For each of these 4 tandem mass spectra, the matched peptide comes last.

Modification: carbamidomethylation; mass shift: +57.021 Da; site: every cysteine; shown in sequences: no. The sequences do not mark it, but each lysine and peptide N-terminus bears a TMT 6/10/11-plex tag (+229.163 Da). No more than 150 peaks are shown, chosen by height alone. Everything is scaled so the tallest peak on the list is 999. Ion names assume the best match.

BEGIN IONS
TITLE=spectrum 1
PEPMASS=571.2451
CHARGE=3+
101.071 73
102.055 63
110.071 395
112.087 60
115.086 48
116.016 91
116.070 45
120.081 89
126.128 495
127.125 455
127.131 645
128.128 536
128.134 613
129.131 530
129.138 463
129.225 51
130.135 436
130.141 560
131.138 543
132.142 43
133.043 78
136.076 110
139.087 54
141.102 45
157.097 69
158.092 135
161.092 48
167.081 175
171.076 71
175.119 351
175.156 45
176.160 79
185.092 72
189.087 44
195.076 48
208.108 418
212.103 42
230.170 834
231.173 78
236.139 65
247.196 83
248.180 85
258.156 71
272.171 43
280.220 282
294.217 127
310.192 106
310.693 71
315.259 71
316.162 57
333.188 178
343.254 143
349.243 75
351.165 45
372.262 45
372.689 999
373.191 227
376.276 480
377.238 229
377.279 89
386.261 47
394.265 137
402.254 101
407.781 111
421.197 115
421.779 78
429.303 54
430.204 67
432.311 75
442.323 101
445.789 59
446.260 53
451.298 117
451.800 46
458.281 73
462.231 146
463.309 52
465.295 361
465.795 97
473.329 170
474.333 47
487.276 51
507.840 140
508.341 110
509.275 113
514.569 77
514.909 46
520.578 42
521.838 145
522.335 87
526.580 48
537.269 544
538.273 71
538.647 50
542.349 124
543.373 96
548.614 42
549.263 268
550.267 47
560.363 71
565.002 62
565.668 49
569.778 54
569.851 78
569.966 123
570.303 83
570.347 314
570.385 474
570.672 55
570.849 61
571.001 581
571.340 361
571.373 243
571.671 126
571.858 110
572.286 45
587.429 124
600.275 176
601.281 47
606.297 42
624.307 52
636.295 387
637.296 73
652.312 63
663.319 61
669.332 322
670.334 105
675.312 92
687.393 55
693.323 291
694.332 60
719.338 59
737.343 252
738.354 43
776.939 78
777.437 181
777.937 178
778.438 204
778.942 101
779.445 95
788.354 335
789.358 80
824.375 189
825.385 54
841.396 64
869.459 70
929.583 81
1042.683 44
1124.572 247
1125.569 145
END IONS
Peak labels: intact tag (230.170) | reporter ion (127.131) | reporter ion (128.134) | reporter ion (130.141) | b(2) (537.269) | reporter ion (131.138) | reporter ion (128.128) | reporter ion (129.131) | reporter ion (126.128) | reporter ion (129.138) | reporter ion (127.125) | reporter ion (130.135) | y(6) (636.295) | y(1) (175.119) | b(4)-H3PO4 (693.323) | y(5) (549.263) | y(7) (737.343) | b(1) (377.238) | y(8) (824.375) | y(3) (333.188) | y(4) (462.231) | y(1)-NH3 (158.092) | a(2) (509.275) | immonium F (120.081) | immonium C(cam) (133.043) | intact tag M+1 (231.173) | a(1) (349.243) | y(6) M+1 (637.296) | b(2) M+1 (538.273) | y(2)-H2O (258.156) | immonium E (102.055) | b(4)-H3PO4 M+1 (694.332) | immonium R-NH3 (112.087) | y(7)-H2O (719.338) | y(3)-NH3 (316.162) | y(8) M+1 (825.385) | b(3) (624.307) | y(5) M+1 (550.267) | reporter ion M+1 (132.142)
Suggested sequence: FCSS(+79.97)PSTSSEGTR (very likely, 95%)
Calculated mass: 1710.7123 Da | Bond coverage: 10 of 12 | From protein: Deoxycytidine kinase (Dck, P48769) | Protein positions: 8-20

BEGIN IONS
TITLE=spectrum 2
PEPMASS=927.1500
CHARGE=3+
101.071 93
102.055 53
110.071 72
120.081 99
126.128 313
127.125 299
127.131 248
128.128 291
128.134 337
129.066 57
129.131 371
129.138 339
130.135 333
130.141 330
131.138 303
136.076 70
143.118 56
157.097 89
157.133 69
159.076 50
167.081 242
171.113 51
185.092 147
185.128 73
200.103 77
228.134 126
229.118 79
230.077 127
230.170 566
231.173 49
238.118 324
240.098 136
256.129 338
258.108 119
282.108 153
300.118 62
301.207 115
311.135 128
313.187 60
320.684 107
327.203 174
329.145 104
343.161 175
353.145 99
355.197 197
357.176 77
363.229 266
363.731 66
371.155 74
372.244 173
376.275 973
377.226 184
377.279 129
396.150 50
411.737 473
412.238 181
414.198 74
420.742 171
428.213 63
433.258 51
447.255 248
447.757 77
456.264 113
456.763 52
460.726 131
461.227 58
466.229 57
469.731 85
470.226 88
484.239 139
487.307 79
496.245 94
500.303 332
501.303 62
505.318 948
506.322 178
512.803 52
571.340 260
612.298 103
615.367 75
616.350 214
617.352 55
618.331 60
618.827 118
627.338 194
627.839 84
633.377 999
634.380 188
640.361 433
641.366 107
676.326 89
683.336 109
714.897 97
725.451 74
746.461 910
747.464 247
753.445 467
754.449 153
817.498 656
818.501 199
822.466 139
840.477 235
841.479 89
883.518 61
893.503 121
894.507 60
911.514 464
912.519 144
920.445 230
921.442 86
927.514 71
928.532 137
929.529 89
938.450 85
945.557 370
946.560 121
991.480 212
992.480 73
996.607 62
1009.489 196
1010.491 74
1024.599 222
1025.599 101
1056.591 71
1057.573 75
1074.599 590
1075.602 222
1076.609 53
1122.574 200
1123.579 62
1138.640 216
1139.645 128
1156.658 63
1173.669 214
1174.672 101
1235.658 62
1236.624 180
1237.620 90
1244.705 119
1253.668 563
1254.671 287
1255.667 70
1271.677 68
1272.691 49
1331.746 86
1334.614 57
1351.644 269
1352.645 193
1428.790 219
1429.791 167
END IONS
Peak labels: y(3) (633.377) | y(1) (376.275) | y(2) (505.318) | y(4) (746.461) | y(5) (817.498) | y(7) (1074.599) | intact tag (230.170) | b(11)-H3PO4 (1253.668) | b(6)-H3PO4 (753.445) | b(8)-H3PO4 (911.514) | b(5)-H3PO4 (640.361) | reporter ion (129.131) | y(6) (945.557) | reporter ion (129.138) | internal PSA (256.129) | reporter ion (128.134) | reporter ion (130.135) | b(3) (500.303) | reporter ion (130.141) | internal PSA-H2O (238.118) | reporter ion (126.128) | reporter ion (131.138) | reporter ion (127.125) | reporter ion (128.128) | b(11)-H3PO4 M+1 (1254.671) | b(11) (1351.644) | b(4) (571.340) | reporter ion (127.131) | y(4) M+1 (747.464) | internal PS-H2O (167.081) | b(7)-H3PO4 (840.477) | b(7)-H2O (920.445) | b(9)-H3PO4 (1024.599) | y(7) M+1 (1075.602) | y(11) (1428.790) | b(10)-H3PO4 (1138.640) | y(8) (1173.669) | y(3)-NH3 (616.350) | b(8)-H2O (991.480) | b(9) (1122.574) | y(5) M+1 (818.501) | internal PSAV (355.197) | b(8) (1009.489) | b(11) M+1 (1352.645) | y(3) M+1 (634.380) | b(10) (1236.624) | y(2) M+1 (506.322) | internal LND (343.161) | b(2) (372.244) | y(11) M+1 (1429.791) | b(6)-H3PO4 M+1 (754.449) | internal DPS-H2O (282.108) | internal PS (185.092) | b(8)-H3PO4 M+1 (912.519) | internal PSAVE (484.239) | internal EQ-H2O (240.098) | y(1) M+1 (377.279) | internal EQA-H2O (311.135) | b(10)-H3PO4 M+1 (1139.645) | internal ND (230.077) | internal LN (228.134) | y(6) M+1 (946.560) | y(9) (1244.705) | internal EQ (258.108) | b(1) (301.207) | b(5)-H3PO4 M+1 (641.366) | internal EQA (329.145) | internal PSAVEQ (612.298) | b(9)-H3PO4 M+1 (1025.599) | y(8) M+1 (1174.672) | y(11)^2 (714.897) | immonium Q (101.071) | b(10) M+1 (1237.620) | internal PS-CO (157.097) | b(7)-H3PO4 M+1 (841.479) | y(10) (1331.746) | b(7)-H2O M+1 (921.442) | b(7) (938.450) | internal VE (229.118) | y(2)-H2O (487.307) | internal VEQ (357.176) | internal AQ (200.103) | y(7)-NH3 (1057.573) | y(3)-H2O (615.367) | internal DPSA (371.155) | b(8) M+1 (1010.491) | internal ALND (414.198) | b(8)-H2O M+1 (992.480) | internal AL (185.128) | y(7)-H2O (1056.591) | b(11)-H3PO4 M+2 (1255.667) | internal AL-CO (157.133) | internal AVEQ (428.213) | internal DPS (300.118) | b(9) M+1 (1123.579) | b(3) M+1 (501.303) | internal QAL (313.187) | b(11)-NH3 (1334.614) | internal AV-CO (143.118) | y(3)-NH3 M+1 (617.352) | immonium E (102.055) | y(7) M+2 (1076.609) | internal AV (171.113) | internal SA (159.076) | intact tag M+1 (231.173)
Suggested sequence: AAQAS(+79.97)LSALNDPSAVEQALQEK (near certain, 99%)
Calculated mass: 2778.4206 Da | Bond coverage: 19 of 21 | From protein: Utrophin (Utrn, G3V7L1) | Protein positions: 929-950

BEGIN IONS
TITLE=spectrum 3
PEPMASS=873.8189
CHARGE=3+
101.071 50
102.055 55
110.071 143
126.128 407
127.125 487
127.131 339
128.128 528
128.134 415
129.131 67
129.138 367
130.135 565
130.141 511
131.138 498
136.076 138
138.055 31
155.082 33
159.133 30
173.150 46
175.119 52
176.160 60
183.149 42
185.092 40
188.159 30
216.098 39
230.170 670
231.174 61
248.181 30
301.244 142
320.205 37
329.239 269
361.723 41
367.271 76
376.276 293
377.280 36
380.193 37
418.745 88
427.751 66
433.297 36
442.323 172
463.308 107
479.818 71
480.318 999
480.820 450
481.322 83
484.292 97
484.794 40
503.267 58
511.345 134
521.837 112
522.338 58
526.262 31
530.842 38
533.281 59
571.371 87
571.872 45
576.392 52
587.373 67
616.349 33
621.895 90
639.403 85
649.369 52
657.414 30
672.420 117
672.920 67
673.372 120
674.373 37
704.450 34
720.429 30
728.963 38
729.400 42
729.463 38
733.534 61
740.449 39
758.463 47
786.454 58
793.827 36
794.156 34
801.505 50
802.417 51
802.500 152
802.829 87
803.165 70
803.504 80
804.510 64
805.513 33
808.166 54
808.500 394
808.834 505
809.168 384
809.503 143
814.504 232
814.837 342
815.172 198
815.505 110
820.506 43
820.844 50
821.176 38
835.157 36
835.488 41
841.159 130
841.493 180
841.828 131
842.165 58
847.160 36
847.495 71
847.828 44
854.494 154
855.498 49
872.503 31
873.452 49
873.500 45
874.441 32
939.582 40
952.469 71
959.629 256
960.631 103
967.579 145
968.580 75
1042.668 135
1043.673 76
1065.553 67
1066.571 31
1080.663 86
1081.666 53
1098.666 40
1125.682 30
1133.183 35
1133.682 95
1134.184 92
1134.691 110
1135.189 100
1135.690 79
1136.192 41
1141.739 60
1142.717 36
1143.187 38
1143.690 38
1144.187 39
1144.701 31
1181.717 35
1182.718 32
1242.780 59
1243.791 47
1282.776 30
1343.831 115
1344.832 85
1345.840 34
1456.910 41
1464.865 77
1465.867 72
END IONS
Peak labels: y(4)^2 (480.318) | intact tag (230.170) | reporter ion (130.135) | reporter ion (128.128) | reporter ion (130.141) | reporter ion (131.138) | reporter ion (127.125) | y(4)^2 M+1 (480.820) | reporter ion (128.134) | reporter ion (126.128) | reporter ion (129.138) | reporter ion (127.131) | y(1) (376.276) | b(1) (329.239) | y(4) (959.629) | p-H3PO4^3 M+1 (841.493) | b(2) (442.323) | b(6)-H3PO4 (854.494) | b(7)-H3PO4 (967.579) | a(1) (301.244) | y(5)-H3PO4 (1042.668) | b(3)-H3PO4 (511.345) | p-H3PO4^3 M+2 (841.828) | p-H3PO4^3 (841.159) | y(8)-H3PO4^2 (672.420) | y(8)-H3PO4 (1343.831) | y(5)-H3PO4^2 (521.837) | y(4) M+1 (960.631) | y(7)-H3PO4^2 (621.895) | y(6)-H3PO4^2 (571.371) | b(8)-H3PO4 (1080.663) | b(4)-H3PO4 (639.403) | y(8)-H3PO4 M+1 (1344.832) | y(4)^2 M+2 (481.322) | y(5)-H3PO4 M+1 (1043.673) | y(2)^2 (367.271) | b(7)-H3PO4 M+1 (968.580) | b(6) (952.469) | y(8)-H3PO4^2 M+1 (672.920) | reporter ion (129.131) | b(7) (1065.553) | intact tag M+1 (231.174) | y(2) (733.534) | y(6)-H3PO4 (1141.739) | y(7)-H3PO4 (1242.780) | y(5)-H3PO4^2 M+1 (522.338) | p-H3PO4^3 M+3 (842.165) | immonium E (102.055) | b(8)-H3PO4 M+1 (1081.666) | immonium Q (101.071) | b(6)-H3PO4 M+1 (855.498) | y(7)-H3PO4 M+1 (1243.791) | y(6)-H3PO4^2 M+1 (571.872) | y(9)-H3PO4 (1456.910) | b(5)-H3PO4 (740.449) | internal TN (216.098) | y(9)-H3PO4^2 (728.963) | y(9)-H3PO4^2 M+1 (729.463) | y(1) M+1 (377.280) | b(9)-H3PO4 (1181.717) | y(8)-H3PO4 M+2 (1345.840) | b(9)-H3PO4 M+1 (1182.718)
Suggested sequence: VIS(+79.97)QTNLITTVT(+79.97)PEKK (very likely, 85%); else VISQT(+79.97)NLITTVT(+79.97)PEKK (long shot, 10%)
Localization is not certain.
Calculated mass: 2618.4306 Da | Bond coverage: 7 of 15

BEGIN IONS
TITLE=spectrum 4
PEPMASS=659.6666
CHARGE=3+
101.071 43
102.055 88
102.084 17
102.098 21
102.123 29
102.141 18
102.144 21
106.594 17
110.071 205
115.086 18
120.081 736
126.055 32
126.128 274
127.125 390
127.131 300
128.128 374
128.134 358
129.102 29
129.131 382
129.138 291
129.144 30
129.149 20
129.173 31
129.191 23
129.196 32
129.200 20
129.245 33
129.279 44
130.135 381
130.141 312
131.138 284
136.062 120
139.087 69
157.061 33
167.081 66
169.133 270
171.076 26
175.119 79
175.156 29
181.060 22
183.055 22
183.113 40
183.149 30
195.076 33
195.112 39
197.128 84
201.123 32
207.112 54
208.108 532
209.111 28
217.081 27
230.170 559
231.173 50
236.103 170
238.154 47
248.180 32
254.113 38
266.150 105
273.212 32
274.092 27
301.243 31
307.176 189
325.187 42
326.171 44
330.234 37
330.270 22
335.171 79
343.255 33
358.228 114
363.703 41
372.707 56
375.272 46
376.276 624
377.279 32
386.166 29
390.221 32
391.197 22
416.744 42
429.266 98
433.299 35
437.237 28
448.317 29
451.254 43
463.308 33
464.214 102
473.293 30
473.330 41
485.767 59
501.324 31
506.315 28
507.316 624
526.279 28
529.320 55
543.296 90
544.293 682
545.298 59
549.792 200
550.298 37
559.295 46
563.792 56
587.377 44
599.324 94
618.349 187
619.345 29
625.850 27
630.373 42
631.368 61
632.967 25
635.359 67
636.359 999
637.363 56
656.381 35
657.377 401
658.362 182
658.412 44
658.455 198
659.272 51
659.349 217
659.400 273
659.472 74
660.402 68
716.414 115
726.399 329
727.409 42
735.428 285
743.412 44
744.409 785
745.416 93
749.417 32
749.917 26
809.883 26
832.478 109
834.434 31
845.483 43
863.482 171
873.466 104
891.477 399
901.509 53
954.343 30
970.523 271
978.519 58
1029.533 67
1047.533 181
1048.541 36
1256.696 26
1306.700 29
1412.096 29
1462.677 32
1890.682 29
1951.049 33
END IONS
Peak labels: y(3) (636.359) | b(5) (744.409) | immonium F (120.081) | b(3) (544.293) | y(2) (507.316) | y(1) (376.276) | intact tag (230.170) | b(4) (657.377) | b(6) (891.477) | reporter ion (127.125) | reporter ion (129.131) | reporter ion (130.135) | reporter ion (128.128) | reporter ion (128.134) | b(5)-H2O (726.399) | reporter ion (130.141) | reporter ion (127.131) | reporter ion (129.138) | y(4) (735.428) | reporter ion (131.138) | reporter ion (126.128) | internal PV-CO (169.133) | y(3)-H2O (618.349) | b(8)-H3PO4 (1047.533) | a(6) (863.482) | a(5) (716.414) | b(1) (358.228) | y(5) (832.478) | b(6)-H2O (873.466) | b(2) (429.266) | b(5) M+1 (745.416) | immonium E (102.055) | internal PV (197.128) | b(3) M+1 (545.298) | y(3) M+1 (637.363) | y(6)-H3PO4 (901.509) | intact tag M+1 (231.173) | internal PVE (326.171) | y(6)-H3PO4^2 (451.254) | immonium Q (101.071) | y(5)^2 (416.744) | b(5)-H2O M+1 (727.409) | internal LS-H2O (183.113) | a(1) (330.234) | b(8)-H3PO4 M+1 (1048.541) | y(1) M+1 (377.279) | internal LS (201.123) | reporter ion (129.144) | b(3)-H2O (526.279)
Suggested sequence: QADLSFSS(+79.97)PVEMK (near certain, 99%)
Calculated mass: 1975.9732 Da | Bond coverage: 11 of 12 | From protein: Heterogeneous nuclear ribonucleoprotein C (Hnrnpc, G3V9R8) | Protein positions: 210-222

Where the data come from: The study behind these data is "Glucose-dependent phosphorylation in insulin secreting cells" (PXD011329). Taxonomy: Rattus norvegicus. The proteins had been digested by trypsin. Instrument = LTQ Orbitrap Elite.